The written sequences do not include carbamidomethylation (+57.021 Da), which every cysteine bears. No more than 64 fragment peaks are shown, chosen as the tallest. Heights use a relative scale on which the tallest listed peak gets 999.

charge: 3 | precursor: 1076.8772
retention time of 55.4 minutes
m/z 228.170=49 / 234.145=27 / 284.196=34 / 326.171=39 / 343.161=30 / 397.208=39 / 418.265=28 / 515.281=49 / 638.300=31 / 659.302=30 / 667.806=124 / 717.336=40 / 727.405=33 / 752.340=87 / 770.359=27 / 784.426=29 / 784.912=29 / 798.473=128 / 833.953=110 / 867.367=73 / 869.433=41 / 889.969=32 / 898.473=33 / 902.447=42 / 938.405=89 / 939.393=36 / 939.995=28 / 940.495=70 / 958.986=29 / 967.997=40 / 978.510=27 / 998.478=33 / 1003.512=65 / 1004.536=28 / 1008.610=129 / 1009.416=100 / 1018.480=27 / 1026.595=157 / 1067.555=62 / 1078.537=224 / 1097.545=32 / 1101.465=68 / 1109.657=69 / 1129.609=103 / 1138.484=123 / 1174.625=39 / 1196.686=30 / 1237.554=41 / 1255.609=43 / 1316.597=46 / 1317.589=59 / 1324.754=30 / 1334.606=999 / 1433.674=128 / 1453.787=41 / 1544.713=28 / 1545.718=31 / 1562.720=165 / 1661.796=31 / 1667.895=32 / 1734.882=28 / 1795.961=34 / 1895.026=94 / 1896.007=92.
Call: AIVKPTSTPITSQENVEVPVEAADNSTTDSK (confident)
Formula: C136H226N36O54; Precursor mass error: +1.6 ppm; Intensity explained: 66%; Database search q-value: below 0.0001; Order taken from the database: A1-V3, K4-T8, P9-I10, E21-A22, S26-D29, S30-K31
Peak assignments:
234.15 y2 +SK
638.30 y6
752.34 y7 +N
867.37 y8 +D
938.41 y9 +A
1138.48 y11 +EA
1237.55 y12 +V
1334.61 y13 +P
667.81 y13(2+)
1433.67 y14 +V
717.34 y14(2+)
1562.72 y15 +E
1661.80 y16 +V
284.20 b3 +AIV
798.47 b8
1008.61 b10 +PI
1109.66 b11 +T
1196.69 b12 +S
1324.75 b13 +Q
1453.79 b14 +E
727.41 b14(2+)
784.43 b15(2+) +N
833.95 b16(2+) +V
1795.96 b17 +E
898.47 b17(2+)
1895.03 b18 +V
1316.60 y13-18
1317.59 y13-17
1544.71 y15-18
889.97 b17-17(2+)
228.17 internal VK
326.17 internal EVP
343.16 internal ENV
397.21 internal PVEA
1545.72 y15-18 isotope

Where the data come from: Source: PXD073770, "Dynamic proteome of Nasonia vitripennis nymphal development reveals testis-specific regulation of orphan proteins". Species of origin: Nasonia vitripennis. Enzymatic digestion was performed using trypsin. Spectra from Q Exactive HF.